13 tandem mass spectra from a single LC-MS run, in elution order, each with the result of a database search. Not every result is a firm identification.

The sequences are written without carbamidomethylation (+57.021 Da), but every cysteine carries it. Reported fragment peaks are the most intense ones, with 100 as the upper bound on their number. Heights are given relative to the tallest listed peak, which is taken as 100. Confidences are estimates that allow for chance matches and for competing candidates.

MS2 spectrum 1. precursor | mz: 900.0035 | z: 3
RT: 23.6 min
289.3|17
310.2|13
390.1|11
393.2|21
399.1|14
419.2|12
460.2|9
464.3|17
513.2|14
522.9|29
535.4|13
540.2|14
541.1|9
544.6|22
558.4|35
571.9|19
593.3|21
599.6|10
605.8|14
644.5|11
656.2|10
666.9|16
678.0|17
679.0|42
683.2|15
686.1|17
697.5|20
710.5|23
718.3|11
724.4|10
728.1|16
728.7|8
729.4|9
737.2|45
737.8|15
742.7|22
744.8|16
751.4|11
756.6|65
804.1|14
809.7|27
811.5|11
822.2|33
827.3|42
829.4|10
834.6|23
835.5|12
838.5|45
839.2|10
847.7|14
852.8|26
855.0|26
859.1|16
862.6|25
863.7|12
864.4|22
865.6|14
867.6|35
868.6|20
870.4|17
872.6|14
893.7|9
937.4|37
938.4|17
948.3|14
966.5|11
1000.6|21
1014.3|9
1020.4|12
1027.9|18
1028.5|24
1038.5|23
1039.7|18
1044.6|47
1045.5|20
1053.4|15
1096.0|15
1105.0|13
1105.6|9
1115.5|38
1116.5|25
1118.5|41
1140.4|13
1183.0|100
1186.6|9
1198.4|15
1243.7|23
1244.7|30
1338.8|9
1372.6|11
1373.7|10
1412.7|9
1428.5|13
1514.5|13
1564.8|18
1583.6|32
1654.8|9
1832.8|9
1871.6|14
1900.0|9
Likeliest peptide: unknown

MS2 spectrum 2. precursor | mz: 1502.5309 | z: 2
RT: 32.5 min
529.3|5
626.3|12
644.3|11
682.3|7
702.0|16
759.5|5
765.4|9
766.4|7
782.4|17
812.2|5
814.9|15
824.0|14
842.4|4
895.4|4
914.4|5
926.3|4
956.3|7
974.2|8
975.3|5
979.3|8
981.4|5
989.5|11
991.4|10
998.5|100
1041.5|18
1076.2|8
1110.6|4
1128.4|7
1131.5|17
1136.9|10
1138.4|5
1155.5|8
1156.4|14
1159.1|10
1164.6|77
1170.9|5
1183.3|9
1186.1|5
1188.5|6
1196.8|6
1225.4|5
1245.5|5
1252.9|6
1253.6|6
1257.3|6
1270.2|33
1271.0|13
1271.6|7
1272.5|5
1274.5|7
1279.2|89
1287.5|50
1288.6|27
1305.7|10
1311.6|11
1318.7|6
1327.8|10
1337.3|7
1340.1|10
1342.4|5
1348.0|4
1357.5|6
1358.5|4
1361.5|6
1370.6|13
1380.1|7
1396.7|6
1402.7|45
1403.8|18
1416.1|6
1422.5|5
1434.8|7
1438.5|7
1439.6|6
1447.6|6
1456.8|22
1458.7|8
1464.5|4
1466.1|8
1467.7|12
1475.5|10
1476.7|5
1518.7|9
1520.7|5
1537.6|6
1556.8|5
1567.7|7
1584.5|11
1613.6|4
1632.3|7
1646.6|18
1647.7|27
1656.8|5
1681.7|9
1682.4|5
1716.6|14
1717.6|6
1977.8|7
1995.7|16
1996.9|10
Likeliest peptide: CNGDNDCGDFSDEDDCESEPRPPCR at M+1, highly likely, 85%
Formula: C113H167N37O52S4
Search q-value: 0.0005
Taxon: Homo sapiens
Stretches of unproven order: C1-D4, N5-D6, C7-D9, F10-D12, E13-D14, C16-E17, S18-E19, P20-R21, P22-R25
Marked peaks:
y4	529.3
y6-NH3	765.4
y6	782.4
y13-H2O^2	814.9
y13^2	824.0
y8-NH3	981.4
y16-H2O^2	989.5
y8	998.5
y19^2	1164.6
b11-NH3	1225.4
y21^2	1279.2
y10	1287.5
y10 isotope	1288.6
b12	1357.5
b12 isotope	1358.5
y11	1402.7
y11 isotope	1403.8
b14-NH3	1584.5
y13	1646.6
b15	1716.6
b15 isotope	1717.6
y16	1995.7

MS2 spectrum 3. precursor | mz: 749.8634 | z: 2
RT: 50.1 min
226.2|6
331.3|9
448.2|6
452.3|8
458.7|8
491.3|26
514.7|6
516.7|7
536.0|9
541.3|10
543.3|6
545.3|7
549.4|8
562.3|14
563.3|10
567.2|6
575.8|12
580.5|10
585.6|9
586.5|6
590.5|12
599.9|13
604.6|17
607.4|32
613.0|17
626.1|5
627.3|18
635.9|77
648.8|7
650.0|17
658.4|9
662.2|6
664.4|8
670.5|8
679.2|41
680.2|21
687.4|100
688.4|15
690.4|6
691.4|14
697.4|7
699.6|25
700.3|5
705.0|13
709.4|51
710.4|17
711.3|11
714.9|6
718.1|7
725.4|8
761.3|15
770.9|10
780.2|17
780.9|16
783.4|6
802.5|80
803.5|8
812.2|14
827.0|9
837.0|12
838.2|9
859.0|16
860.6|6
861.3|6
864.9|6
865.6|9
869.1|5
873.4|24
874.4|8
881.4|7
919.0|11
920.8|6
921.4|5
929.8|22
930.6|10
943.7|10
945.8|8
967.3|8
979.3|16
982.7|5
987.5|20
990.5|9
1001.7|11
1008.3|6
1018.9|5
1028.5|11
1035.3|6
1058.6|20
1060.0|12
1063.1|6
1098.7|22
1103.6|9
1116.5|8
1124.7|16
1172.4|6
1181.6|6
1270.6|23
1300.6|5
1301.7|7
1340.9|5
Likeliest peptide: EVGPT[+27.9949]NADPVCLAK, highly likely, 90%
Formula: C63H103N17O23S
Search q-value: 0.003
Taxon: Homo sapiens
Stretches of unproven order: E1-V2, P9-V10, L12-K14
Marked peaks:
y3	331.3
y4	491.3
y11^2	607.4
y12^2	635.9
b7-H2O	679.2
b7-H2O isotope	680.2
y6	687.4
y6 isotope	688.4
b7	697.4
y7	802.5
y7 isotope	803.5
b8	812.2
y8	873.4
y8 isotope	874.4
a9	881.4
y9	987.5
b10-H2O	990.5
b10	1008.3
y10	1116.5
y12	1270.6

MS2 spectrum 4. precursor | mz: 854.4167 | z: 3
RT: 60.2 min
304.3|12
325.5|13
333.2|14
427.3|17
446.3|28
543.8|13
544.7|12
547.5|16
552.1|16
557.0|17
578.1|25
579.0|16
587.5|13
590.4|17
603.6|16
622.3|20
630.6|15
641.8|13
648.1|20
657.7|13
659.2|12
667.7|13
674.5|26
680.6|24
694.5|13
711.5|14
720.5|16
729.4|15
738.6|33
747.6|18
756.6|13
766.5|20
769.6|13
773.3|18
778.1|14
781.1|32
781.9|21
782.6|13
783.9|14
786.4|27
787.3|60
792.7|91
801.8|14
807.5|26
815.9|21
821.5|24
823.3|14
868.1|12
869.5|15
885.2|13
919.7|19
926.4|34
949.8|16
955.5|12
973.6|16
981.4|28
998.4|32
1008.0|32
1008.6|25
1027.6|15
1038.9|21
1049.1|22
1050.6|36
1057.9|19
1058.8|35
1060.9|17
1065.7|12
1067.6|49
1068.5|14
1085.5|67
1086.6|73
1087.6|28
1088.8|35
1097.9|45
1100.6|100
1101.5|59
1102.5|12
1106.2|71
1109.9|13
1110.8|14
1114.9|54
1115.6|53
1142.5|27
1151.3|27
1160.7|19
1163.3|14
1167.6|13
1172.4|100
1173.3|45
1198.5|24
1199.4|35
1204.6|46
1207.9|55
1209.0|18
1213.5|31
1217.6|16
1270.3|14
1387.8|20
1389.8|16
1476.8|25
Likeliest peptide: GM[+15.9949]TRPLSTLISSSQSCQYTLDAK at M+1, highly likely, 85%
Formula: C106H178N30O39S2
Taxon: Homo sapiens
Stretches of unproven order: G1-L9, C16-Q17, Y18-T19
Marked peaks:
y3	333.2
y4	446.3
b11^2	587.5
b13^2	674.5
y12^2	694.5
b14^2	738.6
b17^2	926.4
b9-H2O	955.5
b9	973.6
y8-NH3	981.4
y8	998.4
b19^2	1057.9
y9	1085.5
b10	1086.6
b10 isotope	1087.6
b20^2	1114.9
b21^2	1172.4
b22^2	1207.9
y10	1213.5

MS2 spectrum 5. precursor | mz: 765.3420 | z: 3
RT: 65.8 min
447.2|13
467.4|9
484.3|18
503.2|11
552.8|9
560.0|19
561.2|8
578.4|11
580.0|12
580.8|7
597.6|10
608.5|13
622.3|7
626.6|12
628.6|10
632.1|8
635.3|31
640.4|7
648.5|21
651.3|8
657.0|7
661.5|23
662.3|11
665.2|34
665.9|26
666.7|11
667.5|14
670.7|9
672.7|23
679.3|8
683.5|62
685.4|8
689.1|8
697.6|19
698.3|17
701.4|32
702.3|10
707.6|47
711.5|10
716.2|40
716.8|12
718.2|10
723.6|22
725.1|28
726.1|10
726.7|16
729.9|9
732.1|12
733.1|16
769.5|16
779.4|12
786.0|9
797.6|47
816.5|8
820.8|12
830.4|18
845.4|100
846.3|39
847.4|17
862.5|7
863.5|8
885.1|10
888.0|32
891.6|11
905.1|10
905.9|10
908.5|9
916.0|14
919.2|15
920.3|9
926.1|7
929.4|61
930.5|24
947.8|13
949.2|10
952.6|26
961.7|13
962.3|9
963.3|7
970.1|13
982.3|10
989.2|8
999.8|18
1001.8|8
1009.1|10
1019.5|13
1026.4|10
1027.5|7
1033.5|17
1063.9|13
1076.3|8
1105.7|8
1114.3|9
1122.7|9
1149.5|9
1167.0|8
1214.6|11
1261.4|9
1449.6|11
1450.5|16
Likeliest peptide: LELQGCEVN[+0.9840]GCSTPLGMENGK, highly likely, 90%
Formula: C92H152N26O36S3
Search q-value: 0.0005
Taxon: Homo sapiens
Stretches of unproven order: L1-L3, G5-C6, N9-G10, S12-T13, P14-L15, N19-K21
Marked peaks:
y4	447.2
b4	484.3
y5	578.4
y11^2	597.6
b11-H2O^2	622.3
y6	635.3
y13^2	683.5
b6	701.4
b6 isotope	702.3
b13-H2O^2	716.2
y14^2	733.1
y15^2	797.6
b7 or b15^2	830.4
y8	845.4
y8 isotope	846.3
y17^2	905.9
b8	929.4
b8 isotope	930.5
y18^2	970.1
b18^2	989.2
y19^2 or b9-H2O	1026.4
y10	1033.5
b13	1449.6

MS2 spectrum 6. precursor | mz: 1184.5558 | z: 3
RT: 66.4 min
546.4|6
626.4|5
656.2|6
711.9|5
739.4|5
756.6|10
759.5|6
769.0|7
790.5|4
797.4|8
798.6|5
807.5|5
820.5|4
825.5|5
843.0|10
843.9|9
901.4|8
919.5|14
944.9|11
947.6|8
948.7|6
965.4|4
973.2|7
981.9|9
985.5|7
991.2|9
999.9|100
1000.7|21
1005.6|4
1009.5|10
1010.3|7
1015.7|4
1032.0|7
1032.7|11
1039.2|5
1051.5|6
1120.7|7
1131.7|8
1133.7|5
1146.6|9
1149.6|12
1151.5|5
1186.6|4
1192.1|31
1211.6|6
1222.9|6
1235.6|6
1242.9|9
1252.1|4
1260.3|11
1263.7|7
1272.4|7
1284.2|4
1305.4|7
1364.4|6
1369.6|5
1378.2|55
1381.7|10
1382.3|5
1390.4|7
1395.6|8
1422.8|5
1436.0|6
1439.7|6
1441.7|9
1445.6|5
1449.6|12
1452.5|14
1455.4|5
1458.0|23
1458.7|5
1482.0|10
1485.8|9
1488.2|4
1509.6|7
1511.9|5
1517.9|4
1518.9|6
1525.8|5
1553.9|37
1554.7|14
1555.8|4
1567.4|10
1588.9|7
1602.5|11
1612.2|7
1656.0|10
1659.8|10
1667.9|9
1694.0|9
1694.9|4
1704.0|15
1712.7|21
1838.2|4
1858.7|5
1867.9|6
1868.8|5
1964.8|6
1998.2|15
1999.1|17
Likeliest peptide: KIYMTCPDCPSSIPTDSSN[+0.9840]HQVLEAATESLAK, about even, 55%; alternatively KIYMTCPDCPSSIPTDSSNHQ[+0.9840]VLEAATESLAK, less likely, 30%
Too few site-determining ions to place the modification firmly.
Taxon: Homo sapiens
Marked peaks for the leading candidate:
y14^2	756.6
y8	790.5
b6	797.4
b6 isotope	798.6
y9 or y26^3	919.5
y19-H2O^2	991.2
y19^2	999.9
b8	1009.5
b8 isotope	1010.3
y10-NH3	1015.7
y10	1032.7
y11	1131.7
b9-H2O	1151.5
y23^2	1192.1
y12-NH3	1242.9
y24^2	1272.4
y26^2	1378.2
b24^2	1381.7
y14	1511.9
b13	1553.9
b13 isotope	1554.7
b29-H2O^2	1602.5
y30^2	1656.0
b30^2	1667.9
y31^2	1712.7

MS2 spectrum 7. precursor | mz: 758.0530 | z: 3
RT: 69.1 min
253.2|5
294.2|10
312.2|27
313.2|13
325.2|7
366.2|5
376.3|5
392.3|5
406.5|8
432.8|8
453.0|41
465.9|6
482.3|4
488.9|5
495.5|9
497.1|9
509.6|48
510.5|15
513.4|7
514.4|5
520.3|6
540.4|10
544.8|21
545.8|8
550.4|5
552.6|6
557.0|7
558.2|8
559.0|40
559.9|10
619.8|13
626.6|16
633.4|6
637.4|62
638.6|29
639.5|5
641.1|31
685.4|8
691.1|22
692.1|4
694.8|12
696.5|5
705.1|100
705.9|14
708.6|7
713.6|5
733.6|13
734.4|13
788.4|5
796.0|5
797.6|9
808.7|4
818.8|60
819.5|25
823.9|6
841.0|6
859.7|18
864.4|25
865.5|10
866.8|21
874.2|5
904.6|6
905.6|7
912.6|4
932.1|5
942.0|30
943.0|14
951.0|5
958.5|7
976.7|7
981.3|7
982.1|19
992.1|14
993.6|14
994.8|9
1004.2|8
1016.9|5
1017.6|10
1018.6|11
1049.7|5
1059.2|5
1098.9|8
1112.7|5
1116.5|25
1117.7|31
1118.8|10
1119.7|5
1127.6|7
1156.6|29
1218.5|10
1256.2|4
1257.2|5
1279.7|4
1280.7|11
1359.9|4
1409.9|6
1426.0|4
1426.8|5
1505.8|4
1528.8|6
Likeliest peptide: E[-18.0106]GAIHREELVYELNPLDHR, about even, 40%; alternatively EGAIHREE[-18.0106]LVYELNPLDHR, less likely, 25%; alternatively EGAIHRE[-18.0106]ELVYELNPLDHR, less likely, 25%
Too few site-determining ions to place the modification firmly.
Marked peaks for the leading candidate:
y2-H2O	294.2
y2	312.2
a4	325.2
y6^2	376.3
y7^2	432.8
b8^2	453.0
b9^2	509.6
y4	540.4
b10^2	559.0
y5	637.4
y5 isotope	638.6
b12^2	705.1
b14^2	818.8
y7	864.4
y7 isotope	865.5
b15^2	866.8
b8	904.6
b17^2	981.3
y8	993.6
y8 isotope	994.8
b9	1017.6
b18^2	1049.7
b10	1116.5
y9	1156.6
b11	1279.7

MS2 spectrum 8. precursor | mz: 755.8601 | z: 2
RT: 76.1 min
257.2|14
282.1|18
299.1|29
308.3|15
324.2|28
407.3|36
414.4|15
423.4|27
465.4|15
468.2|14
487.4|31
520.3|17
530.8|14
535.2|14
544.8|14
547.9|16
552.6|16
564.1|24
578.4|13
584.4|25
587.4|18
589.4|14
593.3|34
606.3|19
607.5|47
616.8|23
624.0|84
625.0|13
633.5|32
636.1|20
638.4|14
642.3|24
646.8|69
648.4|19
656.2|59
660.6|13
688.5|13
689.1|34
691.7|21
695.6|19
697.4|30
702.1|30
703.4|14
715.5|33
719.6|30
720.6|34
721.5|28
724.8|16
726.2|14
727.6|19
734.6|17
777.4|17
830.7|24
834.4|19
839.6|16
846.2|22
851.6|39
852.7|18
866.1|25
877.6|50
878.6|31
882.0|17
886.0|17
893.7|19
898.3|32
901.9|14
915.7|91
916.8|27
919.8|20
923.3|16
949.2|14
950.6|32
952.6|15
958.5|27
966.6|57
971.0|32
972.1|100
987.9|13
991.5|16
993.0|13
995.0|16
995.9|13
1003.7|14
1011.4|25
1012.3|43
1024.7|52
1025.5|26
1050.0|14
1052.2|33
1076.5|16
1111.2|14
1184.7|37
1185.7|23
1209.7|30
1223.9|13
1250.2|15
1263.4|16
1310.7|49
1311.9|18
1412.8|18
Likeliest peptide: VTTS[+27.9949]QDMLSIMEK, more likely than not, 80%; alternatively [+27.9949]-VTTSQDMLSIMEK, less likely, 5%
Too few site-determining ions to place the modification firmly.
Taxon: Homo sapiens
Marked peaks for the leading candidate:
y3	407.3
y4	520.3
y9^2	547.9
y5-H2O	589.4
y5	607.5
b6-H2O	642.3
y11^2	656.2
y6	720.6
y7	851.6
y7 isotope	852.7
y8	966.6
b9	991.5
y10	1209.7
y11	1310.7
y11 isotope	1311.9

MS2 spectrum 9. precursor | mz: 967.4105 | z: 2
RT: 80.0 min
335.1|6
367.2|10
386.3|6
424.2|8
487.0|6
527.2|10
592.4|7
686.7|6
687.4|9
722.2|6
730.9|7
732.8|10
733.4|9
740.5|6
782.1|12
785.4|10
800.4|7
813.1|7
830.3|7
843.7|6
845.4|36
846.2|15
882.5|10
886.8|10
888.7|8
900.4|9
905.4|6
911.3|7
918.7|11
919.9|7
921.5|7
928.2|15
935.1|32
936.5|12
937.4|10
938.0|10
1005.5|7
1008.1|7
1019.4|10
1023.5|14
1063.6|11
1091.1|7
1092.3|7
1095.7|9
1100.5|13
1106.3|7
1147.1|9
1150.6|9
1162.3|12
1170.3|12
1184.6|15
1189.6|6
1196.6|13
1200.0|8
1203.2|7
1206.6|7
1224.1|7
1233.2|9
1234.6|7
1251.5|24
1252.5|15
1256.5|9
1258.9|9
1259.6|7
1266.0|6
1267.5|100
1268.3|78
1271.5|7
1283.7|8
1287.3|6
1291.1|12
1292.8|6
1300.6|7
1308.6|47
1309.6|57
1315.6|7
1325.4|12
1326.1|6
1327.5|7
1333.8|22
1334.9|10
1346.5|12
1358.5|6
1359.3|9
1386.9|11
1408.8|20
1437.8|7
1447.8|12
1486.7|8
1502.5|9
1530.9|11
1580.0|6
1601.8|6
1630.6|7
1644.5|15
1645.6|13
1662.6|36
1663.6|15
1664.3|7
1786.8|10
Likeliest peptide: [+27.9949]-NPDGDVGGPWCYTTNPR, highly likely, 90%
Formula: C82H116N24O29S
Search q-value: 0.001
Taxon: Homo sapiens
Stretches of unproven order: N1-D5, P9-W10, C11-Y12, P16-R17
Marked peaks:
y3	386.3
b5	527.2
b8-H2O	722.2
y6-H2O	733.4
b8	740.5
y7	911.3
b10-H2O	1005.5
b10	1023.5
y10-NH3	1234.6
y10	1251.5
y10 isotope	1252.5
y11	1308.6
b12	1346.5
b13	1447.8
b15	1662.6
b15 isotope	1663.6

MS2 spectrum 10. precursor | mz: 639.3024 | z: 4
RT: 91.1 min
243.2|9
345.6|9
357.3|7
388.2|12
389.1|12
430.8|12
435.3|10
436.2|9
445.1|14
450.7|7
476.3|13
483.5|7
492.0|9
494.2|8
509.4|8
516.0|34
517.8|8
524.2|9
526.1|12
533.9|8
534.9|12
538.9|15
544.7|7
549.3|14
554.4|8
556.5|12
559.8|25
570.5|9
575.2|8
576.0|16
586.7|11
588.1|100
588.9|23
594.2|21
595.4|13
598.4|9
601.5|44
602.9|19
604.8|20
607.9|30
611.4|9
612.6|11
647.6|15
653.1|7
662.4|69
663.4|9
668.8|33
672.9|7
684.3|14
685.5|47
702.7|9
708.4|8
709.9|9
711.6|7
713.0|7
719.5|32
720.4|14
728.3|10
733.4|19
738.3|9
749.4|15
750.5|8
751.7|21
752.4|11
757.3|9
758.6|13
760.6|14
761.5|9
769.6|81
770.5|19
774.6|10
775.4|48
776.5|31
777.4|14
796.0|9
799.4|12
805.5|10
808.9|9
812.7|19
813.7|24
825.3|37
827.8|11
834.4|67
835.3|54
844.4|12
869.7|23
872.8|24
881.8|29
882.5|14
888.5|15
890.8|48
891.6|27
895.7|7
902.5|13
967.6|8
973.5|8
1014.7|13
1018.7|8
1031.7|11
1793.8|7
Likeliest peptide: [+27.9949]-HYYIGIIETTWDYASDHGEKK, more likely than not, 75%
Marked peaks:
y6^2	357.3
b6^2	388.2
b7^2	445.1
b8^2	509.4
y9^2	517.8
y14^3	556.5
b9^2	559.8
y10^2	575.2
y15^3	594.2
y5	598.4
b10-H2O^2	601.5
b5	662.4
b5 isotope	663.4
y11^2	668.8
b6-H2O	757.3
y13^2	769.6
b6	775.4
b6 isotope	776.5
y14^2	834.4
b7	888.5
y15^2	890.8

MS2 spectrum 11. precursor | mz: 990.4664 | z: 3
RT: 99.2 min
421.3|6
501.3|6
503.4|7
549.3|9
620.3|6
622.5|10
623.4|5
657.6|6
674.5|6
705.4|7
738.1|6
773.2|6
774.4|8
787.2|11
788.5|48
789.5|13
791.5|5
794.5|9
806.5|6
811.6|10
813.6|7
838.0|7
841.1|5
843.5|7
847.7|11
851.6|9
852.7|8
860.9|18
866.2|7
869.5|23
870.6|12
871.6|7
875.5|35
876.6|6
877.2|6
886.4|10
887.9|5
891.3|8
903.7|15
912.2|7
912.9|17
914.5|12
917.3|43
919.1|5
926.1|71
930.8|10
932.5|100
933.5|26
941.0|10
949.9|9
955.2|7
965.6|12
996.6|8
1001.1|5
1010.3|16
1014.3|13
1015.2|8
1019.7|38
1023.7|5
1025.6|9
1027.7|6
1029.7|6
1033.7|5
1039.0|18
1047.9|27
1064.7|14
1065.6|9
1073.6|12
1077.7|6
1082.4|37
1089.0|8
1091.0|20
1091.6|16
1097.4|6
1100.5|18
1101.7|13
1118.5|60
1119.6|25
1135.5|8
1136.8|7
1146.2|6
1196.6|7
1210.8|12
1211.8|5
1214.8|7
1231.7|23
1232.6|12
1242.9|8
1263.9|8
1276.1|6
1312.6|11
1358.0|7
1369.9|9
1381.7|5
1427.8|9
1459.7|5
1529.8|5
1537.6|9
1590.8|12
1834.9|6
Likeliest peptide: FSSHVGGTLGQFYQEVLWGSPAASDDGR at M+1, more likely than not, 70%; alternatively FSSHVGGTLGQFYQ[+0.9840]EVLWGSPAASDDGR, less likely, 15%
Taxon: Homo sapiens
Marked peaks for the leading candidate:
y5	549.3
y6	620.3
y7-NH3	674.5
y8	788.5
y8 isotope	789.5
y15^2	794.5
b16^2	869.5
y9	875.5
y9 isotope	876.6
b9	886.4
y10-H2O	914.5
b17-H2O^2	917.3
b17^2	926.1
y10	932.5
y10 isotope	933.5
b18-H2O^2	1010.3
b19^2	1047.9
b20-H2O^2	1082.4
b20^2	1091.0
y11-H2O	1100.5
y11-H2O isotope	1101.7
y11	1118.5
y11 isotope	1119.6
b23^2	1210.8
y12	1231.7
y12 isotope	1232.6
b13	1381.7
y14	1459.7

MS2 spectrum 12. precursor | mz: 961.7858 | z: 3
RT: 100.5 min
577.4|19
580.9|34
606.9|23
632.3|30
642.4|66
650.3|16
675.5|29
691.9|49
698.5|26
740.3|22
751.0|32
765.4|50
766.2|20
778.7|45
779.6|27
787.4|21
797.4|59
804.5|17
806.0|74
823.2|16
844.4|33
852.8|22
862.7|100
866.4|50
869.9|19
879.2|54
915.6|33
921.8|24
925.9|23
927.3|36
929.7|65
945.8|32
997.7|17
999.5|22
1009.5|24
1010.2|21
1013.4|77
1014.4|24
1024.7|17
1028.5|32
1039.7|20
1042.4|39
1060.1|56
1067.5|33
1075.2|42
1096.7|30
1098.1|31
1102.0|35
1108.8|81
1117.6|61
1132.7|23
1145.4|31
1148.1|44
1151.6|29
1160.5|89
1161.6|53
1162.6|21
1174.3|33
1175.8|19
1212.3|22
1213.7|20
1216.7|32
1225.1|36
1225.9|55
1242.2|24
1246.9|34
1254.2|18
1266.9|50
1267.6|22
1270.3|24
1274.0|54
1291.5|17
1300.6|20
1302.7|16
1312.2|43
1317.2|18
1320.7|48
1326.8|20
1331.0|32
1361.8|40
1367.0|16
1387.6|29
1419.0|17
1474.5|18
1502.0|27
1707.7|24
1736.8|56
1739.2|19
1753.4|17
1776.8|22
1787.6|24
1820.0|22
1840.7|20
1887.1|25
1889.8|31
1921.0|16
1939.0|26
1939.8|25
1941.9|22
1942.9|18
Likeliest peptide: QRPPDLDTSSN[+0.9840]AVDLLFFTDESGDSR, about even, 55%; alternatively Q[+0.9840]RPPDLDTSSNAVDLLFFTDESGDSR, less likely, 30%
Too few site-determining ions to place the modification firmly.
Taxon: Homo sapiens
Marked peaks for the leading candidate:
b5-NH3	577.4
y10^2	580.9
b11^2	606.9
b12^2	642.4
y6	650.3
b13^2	691.9
b14-H2O^2	740.3
y7	765.4
y7 isotope	766.2
b7-H2O	804.5
b15^2	806.0
b16^2	862.7
y8	866.4
b18^2	1009.5
y9	1013.4
y9 isotope	1014.4
b19^2	1060.1
b20^2	1117.6
y21^2	1145.4
y10	1160.5
y10 isotope	1161.6
b22^2	1225.9
b23^2	1254.2
b24-H2O^2	1302.7

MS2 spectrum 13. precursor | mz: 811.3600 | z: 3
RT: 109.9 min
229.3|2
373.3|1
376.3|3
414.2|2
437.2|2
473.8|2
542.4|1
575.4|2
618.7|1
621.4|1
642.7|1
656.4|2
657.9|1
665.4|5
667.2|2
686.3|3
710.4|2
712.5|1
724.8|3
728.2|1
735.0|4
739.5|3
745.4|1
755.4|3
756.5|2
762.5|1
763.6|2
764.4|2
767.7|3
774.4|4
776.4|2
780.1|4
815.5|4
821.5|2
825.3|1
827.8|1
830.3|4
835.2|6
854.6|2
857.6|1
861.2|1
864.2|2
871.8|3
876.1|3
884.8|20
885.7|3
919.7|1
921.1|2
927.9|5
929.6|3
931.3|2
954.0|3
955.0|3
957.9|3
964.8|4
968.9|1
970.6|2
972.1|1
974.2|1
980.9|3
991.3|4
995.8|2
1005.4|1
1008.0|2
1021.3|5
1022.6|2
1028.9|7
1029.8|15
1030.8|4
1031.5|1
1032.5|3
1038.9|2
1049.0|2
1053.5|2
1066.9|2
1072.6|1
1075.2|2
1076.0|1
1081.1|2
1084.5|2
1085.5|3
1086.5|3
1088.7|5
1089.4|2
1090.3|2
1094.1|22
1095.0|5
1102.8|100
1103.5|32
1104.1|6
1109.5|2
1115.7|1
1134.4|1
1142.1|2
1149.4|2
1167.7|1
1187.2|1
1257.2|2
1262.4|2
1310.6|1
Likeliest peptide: N[+0.9840]GQWNDVPCSTSHLAVCEFPI, about even, 60%; alternatively NGQWN[+0.9840]DVPCSTSHLAVCEFPI, less likely, 25%
Too few site-determining ions to place the modification firmly.
Taxon: Homo sapiens
Marked peaks for the leading candidate:
y3	376.3
y5	665.4
y6	764.4
b7	815.5
b16^2	884.8
y9	1085.5
b19^2	1102.8

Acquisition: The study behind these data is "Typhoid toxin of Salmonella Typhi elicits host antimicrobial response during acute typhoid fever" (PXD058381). The sample was sourced from Homo sapiens. Sample details: material: blood plasma, immunodepleted of 14 abundant proteins. enzyme=trypsin. Instrument used: LTQ Orbitrap Elite. Fragmentation used: CID. Fragment masses are of low resolution, good to about 0.5 m/z.